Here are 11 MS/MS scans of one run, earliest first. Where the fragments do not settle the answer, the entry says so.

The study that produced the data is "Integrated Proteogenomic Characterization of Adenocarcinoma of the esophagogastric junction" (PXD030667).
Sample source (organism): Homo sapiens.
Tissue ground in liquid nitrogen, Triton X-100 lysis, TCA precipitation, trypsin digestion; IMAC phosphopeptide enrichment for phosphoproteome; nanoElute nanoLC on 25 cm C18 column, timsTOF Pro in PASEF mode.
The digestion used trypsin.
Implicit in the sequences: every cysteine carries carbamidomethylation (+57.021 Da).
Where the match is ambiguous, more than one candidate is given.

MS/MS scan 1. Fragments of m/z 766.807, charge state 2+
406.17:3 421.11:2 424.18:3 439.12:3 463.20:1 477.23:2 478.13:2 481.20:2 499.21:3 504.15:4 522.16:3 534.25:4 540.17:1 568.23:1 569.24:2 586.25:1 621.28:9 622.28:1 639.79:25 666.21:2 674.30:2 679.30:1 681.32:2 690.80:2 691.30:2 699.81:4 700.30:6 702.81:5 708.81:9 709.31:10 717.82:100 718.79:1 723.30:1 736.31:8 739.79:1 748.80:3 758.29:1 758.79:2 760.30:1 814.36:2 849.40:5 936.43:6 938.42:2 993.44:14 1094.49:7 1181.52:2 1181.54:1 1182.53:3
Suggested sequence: SS[Phospho]PSTGSLDSGNESK (confidence 98%)
Formula: C56H94N17O31P; Calculated mass: 1531.6039 Da; Neutral mass: 1531.599 Da
Peak labels:
421.11  b4-H2O
439.12  b4
477.23  y4
499.21  b6-H3PO4
522.16  b5-H2O
534.25  y5
540.17  b5
586.25  b7-H3PO4
621.28  y6
639.79  y13++
666.21  b7-H2O
674.30  y14-H3PO4++
717.82  precursor-H3PO4++
723.30  y14++
736.31  y7
758.29  precursor-NH3++
758.79  precursor-NH3++ 13C
814.36  b9-H3PO4
849.40  y8
936.43  y9
993.44  y10
1094.49  y11
1181.54  y12

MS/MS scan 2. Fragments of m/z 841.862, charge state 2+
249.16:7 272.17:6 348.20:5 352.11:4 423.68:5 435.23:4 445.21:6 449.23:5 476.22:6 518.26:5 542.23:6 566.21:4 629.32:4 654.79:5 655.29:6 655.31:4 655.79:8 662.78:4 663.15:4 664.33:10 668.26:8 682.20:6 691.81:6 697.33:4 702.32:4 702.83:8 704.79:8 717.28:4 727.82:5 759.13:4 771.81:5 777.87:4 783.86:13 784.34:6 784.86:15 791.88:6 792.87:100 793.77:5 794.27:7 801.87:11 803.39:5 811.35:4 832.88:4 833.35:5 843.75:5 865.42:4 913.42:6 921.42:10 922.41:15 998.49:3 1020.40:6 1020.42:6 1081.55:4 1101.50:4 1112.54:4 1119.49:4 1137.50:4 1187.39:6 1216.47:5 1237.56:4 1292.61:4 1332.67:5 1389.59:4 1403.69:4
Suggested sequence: YLATSQPRPDSSGS[Phospho]H (confidence 20%); else YLATSQPRPDS[Phospho]SGSH (confidence 20%); else YLATSQPRPDSS[Phospho]GSH (confidence 15%)
These differ only in where the modification sits.
Neutral mass: 1681.709 Da
Peak labels for the first candidate:
249.16  a2
348.20  b3
518.26  b5-H2O
654.79  y13-H3PO4++
655.29  y13-H3PO4++ 13C
655.79  y13-H3PO4++ 13C2
664.33  b6
668.26  y12++
792.87  precursor-H3PO4++
833.35  precursor-NH3++
921.42  y9-H3PO4
1112.54  b10-NH3
1216.47  y11-H2O
1237.56  y12-H3PO4

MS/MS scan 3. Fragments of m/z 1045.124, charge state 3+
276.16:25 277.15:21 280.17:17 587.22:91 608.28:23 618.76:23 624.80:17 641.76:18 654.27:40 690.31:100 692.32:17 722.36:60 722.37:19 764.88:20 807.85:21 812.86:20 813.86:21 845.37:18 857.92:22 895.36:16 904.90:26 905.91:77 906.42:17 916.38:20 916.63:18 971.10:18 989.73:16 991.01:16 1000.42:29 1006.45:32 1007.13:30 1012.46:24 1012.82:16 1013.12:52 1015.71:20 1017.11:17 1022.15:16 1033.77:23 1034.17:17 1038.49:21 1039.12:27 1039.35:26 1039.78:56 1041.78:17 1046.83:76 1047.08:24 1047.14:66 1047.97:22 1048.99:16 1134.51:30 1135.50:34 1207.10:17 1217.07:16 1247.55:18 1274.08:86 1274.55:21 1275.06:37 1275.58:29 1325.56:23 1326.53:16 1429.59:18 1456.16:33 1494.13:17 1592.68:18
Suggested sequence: SHMSGSPGPGGSNTAPST[Phospho]PVIGGSDKPGMEEK (confidence 40%); else SHMSGSPGPGGSNTAPS[Phospho]TPVIGGSDKPGMEEK (confidence 25%); else SHMSGSPGPGGSNT[Phospho]APSTPVIGGSDKPGMEEK (confidence 15%); else SHMSGSPGPGGS[Phospho]NTAPSTPVIGGSDKPGMEEK (confidence 5%)
These differ only in where the modification sits.
Neutral mass: 3132.350 Da
Peak labels for the first candidate:
276.16  y2
587.22  b6
618.76  b14-H2O++
654.27  b15-H2O++
690.31  y6
722.36  y14++
812.86  y15++
845.37  b19-H3PO4++
895.36  b10
904.90  y17++
1000.42  b21++
1012.46  precursor-H3PO4+++
1039.12  precursor-H2O+++
1047.97  y20++
1134.51  y11
1135.50  y11 13C
1274.08  y26++
1325.56  b15
1429.59  b30++
1494.13  b31++
1592.68  b18-H3PO4

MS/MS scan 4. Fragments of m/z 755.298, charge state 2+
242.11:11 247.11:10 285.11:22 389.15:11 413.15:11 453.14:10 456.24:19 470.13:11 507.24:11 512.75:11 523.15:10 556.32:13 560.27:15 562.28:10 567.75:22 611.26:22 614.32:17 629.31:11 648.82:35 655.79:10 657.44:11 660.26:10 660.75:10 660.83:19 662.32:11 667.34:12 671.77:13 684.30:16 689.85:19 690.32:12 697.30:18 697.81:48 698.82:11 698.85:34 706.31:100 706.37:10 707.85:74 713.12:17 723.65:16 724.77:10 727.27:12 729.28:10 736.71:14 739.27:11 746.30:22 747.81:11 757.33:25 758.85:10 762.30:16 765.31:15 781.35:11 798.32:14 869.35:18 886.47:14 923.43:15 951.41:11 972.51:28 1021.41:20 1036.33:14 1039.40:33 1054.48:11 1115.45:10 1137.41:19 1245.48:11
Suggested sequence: TASLTS[Phospho]AAS[Phospho]VDGNR (confidence 70%); else TASLT[Phospho]SAAS[Phospho]VDGNR (confidence 20%)
These differ only in where the modification sits.
Neutral mass: 1508.581 Da
Peak labels for the first candidate:
242.11  b3-H2O
456.24  b5-H2O
560.27  y5
614.32  b7-H3PO4
655.79  y13-H3PO4++
660.26  y12-H2O++
660.75  y12-NH3++
706.31  precursor-H3PO4++
727.27  y6
746.30  precursor-H2O++
765.31  b8-H2O
798.32  y7
869.35  y8
951.41  b10-H3PO4
1036.33  y9
1039.40  y10-H3PO4
1137.41  y10

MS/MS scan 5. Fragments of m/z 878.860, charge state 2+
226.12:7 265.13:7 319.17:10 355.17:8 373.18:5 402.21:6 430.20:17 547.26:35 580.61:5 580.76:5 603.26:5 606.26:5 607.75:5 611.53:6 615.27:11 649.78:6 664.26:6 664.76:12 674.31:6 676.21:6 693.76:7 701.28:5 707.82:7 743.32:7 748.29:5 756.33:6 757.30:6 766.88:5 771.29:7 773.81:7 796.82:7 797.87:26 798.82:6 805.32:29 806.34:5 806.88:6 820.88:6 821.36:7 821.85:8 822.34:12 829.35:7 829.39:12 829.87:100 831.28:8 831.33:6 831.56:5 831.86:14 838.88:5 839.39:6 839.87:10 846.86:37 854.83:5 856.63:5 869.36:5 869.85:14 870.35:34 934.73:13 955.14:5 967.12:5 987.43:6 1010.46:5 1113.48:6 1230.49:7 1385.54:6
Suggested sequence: FPQGPPSQM[Oxidation]GS[Phospho]PMGSR (confidence 85%)
Formula: C70H110N21O26PS2; Calculated mass: 1755.7110 Da; Neutral mass: 1755.705 Da
Peak labels:
226.12  int PQ
319.17  y3
355.17  b3-H2O
373.18  b3
430.20  b4
547.26  y5
615.27  y12-H3PO4++
664.26  y12++
707.82  y14-H3PO4++
748.29  y14-NH3++
756.33  y15-H3PO4++
771.29  y7
796.82  y15-NH3++
805.32  y15++
829.87  precursor-H3PO4++
839.39  b8
846.86  precursor-CH4SO++
869.85  precursor-H2O++
870.35  precursor-NH3++

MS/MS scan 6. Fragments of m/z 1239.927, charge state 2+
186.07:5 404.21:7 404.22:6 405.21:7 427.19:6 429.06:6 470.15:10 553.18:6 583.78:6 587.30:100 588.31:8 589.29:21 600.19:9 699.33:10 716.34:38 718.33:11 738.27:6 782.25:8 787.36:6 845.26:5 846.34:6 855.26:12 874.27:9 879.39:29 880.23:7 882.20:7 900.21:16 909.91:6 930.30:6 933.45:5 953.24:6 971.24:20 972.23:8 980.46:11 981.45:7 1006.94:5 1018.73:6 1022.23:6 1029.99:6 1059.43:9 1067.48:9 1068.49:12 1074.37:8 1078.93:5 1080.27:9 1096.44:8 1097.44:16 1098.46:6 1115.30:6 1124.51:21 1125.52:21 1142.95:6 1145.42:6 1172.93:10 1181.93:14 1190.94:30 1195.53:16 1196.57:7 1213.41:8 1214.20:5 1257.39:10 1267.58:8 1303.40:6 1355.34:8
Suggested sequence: EDSCS[Phospho]GS[Phospho]DAGSAAGSTYEPSPMR (confidence 35%); else EDSCS[Phospho]GSDAGS[Phospho]AAGSTYEPSPMR (confidence 25%); else EDSCSGS[Phospho]DAGS[Phospho]AAGSTYEPSPMR (confidence 15%); else EDS[Phospho]CSGS[Phospho]DAGSAAGSTYEPSPMR (confidence 10%)
These differ only in where the modification sits.
Neutral mass: 2477.839 Da
Peak labels for the first candidate:
587.30  y5
716.34  y6
879.39  y7
900.21  b8-H3PO4
971.24  b9-H3PO4
980.46  y8
1067.48  y9
1074.37  y20++
1115.30  b11-H3PO4
1124.51  y10
1125.52  y10 13C
1190.94  precursor-H3PO4++
1195.53  y11
1257.39  b13-H3PO4
1355.34  b13

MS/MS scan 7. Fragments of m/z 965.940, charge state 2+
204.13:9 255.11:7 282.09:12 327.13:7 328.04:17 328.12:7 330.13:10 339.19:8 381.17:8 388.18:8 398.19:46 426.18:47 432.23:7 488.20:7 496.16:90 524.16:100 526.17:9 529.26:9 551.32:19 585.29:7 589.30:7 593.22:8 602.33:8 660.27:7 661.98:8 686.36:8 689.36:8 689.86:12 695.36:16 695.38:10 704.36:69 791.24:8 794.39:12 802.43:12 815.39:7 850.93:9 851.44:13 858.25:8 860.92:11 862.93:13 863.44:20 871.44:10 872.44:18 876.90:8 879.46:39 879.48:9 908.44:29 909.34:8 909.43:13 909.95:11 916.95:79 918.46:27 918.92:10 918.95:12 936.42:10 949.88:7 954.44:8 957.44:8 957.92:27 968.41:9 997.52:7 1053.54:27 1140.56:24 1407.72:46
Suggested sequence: CS[Phospho]PVPGLSSSPSGSPLHGK (confidence 90%)
Formula: C78H128N23O30PS; Calculated mass: 1929.8656 Da; Neutral mass: 1929.865 Da
Peak labels:
204.13  y2
328.04  b2
426.18  b4-H3PO4
496.16  a4
524.16  b4
529.26  int PGLSSS
551.32  y5
695.36  y15-H2O++
695.38  y7
704.36  y15++
802.43  y17++
815.39  b17-H3PO4++
879.46  y9
916.95  precursor-H3PO4++
954.44  b10-H3PO4
1053.54  y11
1140.56  y12
1407.72  y15

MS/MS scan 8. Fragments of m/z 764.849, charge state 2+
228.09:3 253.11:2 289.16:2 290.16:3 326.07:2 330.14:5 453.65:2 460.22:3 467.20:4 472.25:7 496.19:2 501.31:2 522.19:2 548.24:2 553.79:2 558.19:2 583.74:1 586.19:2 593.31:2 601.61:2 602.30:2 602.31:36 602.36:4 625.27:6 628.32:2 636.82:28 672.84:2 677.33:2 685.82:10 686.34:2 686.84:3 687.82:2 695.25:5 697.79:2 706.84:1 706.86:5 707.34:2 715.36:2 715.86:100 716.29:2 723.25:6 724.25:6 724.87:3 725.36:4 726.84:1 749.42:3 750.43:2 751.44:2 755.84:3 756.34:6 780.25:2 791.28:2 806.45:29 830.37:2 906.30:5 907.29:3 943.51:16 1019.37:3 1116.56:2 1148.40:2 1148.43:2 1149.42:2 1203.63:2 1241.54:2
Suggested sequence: SAS[Phospho]PYHGFTIVNR (confidence 99%)
Formula: C65H98N19O22P; Calculated mass: 1527.6871 Da; Neutral mass: 1527.683 Da
Peak labels:
228.09  b3-H3PO4
289.16  y2
326.07  b3
472.25  y8++
501.31  y4
553.79  y9++
558.19  a5
586.19  b5
593.31  y10-H2O++
602.31  y10++
602.36  y5
625.27  b6-H3PO4
636.82  y11-H3PO4++
685.82  y11++
695.25  a6
715.86  precursor-H3PO4++
723.25  b6
749.42  y6
755.84  precursor-H2O++
756.34  precursor-NH3++
806.45  y7
943.51  y8
1203.63  y10

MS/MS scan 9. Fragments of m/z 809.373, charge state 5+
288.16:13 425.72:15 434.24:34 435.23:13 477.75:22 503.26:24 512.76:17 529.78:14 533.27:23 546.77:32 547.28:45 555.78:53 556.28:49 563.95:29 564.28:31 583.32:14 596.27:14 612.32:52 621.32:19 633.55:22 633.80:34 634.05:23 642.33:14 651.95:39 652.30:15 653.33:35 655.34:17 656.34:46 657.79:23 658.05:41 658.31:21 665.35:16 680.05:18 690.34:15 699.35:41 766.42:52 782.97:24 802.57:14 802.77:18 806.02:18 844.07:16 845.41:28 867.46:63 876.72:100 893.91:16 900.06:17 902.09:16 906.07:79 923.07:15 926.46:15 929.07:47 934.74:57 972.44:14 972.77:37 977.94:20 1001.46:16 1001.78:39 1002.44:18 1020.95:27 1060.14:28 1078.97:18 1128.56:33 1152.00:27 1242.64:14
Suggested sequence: RPPSQSLTSSSLSSPDIFDSPS[Phospho]PEEDKEEHISLAHR (confidence 40%); else RPPSQSLTSSSLSSPDIFDS[Phospho]PSPEEDKEEHISLAHR (confidence 30%); else RPPSQSLTSSSLSS[Phospho]PDIFDSPSPEEDKEEHISLAHR (confidence 10%)
These differ only in where the modification sits.
Neutral mass: 4041.829 Da
Peak labels for the first candidate:
425.72  b8-NH3++
434.24  b8++
477.75  b9++
512.76  b10-NH3++
555.78  b11-H2O++
556.28  b11-NH3++
563.95  y14+++
583.32  y5
612.32  b12-H2O++
621.32  b12++
651.95  y16+++
653.33  b6
656.34  b13-NH3++
699.35  b14-H2O++
766.42  b7
806.02  y20+++
845.41  y14++
867.46  b8
876.72  y22+++
934.74  y24+++
972.44  y25+++
972.77  y25+++ 13C
1001.46  y26+++
1020.95  y17++
1128.56  b11
1152.00  y19++

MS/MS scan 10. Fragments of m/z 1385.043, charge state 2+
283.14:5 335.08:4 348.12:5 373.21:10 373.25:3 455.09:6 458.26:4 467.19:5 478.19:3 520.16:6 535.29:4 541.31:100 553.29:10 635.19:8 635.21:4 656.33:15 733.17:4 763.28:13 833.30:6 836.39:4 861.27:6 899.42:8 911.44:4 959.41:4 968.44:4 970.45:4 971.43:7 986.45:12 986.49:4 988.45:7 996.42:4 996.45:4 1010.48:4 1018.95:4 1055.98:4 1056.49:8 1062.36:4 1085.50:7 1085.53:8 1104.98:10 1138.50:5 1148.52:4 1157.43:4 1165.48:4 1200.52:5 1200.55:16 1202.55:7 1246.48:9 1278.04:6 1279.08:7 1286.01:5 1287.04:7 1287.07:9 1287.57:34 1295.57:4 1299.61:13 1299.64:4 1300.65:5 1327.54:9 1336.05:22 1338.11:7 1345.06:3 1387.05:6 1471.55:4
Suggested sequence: YDS[Phospho]DGDKS[Phospho]DDLVVDVSNEDPATPR (confidence 99%)
Formula: C107H167N29O53P2; Calculated mass: 2768.0739 Da; Neutral mass: 2768.071 Da
Peak labels:
348.12  b3-H3PO4
373.21  y3
520.16  b5-H3PO4
541.31  y5
635.19  b6-H3PO4
656.33  y6
733.17  b6
763.28  b7-H3PO4
861.27  b7
899.42  y8
968.44  y9-H2O
986.45  y9
1018.95  y18++
1055.98  y20-H3PO4++
1056.49  y20-H3PO4++ 13C
1085.53  y10
1104.98  y20++
1200.55  y11
1299.61  y12
1336.05  precursor-H3PO4++
1471.55  b13-H3PO4

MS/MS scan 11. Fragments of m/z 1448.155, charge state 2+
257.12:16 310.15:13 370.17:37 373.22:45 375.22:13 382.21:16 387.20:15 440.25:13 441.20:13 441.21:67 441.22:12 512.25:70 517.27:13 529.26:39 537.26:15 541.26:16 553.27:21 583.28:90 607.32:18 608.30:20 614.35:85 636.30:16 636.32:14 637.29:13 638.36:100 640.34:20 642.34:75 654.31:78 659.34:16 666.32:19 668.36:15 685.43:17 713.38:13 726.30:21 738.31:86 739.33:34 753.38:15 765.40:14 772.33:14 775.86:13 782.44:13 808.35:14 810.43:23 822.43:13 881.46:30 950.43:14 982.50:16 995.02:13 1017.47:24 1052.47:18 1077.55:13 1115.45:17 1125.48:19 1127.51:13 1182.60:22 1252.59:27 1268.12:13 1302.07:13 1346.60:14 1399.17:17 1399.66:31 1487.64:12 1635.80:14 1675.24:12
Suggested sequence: LPSSSGLPAADVSPATAEEPLS[Phospho]PST[Phospho]PTR (confidence 70%); else LPSSSGLPAADVSPATAEEPLS[Phospho]PS[Phospho]TPTR (confidence 20%)
These differ only in where the modification sits.
Neutral mass: 2894.295 Da
Peak labels for the first candidate:
373.22  y3
529.26  b6
541.26  int PAADVS
614.35  a7
640.34  y6-H3PO4
642.34  b7
738.31  y6
782.44  a9
810.43  b9
1017.47  y9-H3PO4
1077.55  b12-H2O
1115.45  y9
1182.60  b13
1346.60  y12-H3PO4
1399.17  precursor-H3PO4++
1399.66  precursor-H3PO4++ 13C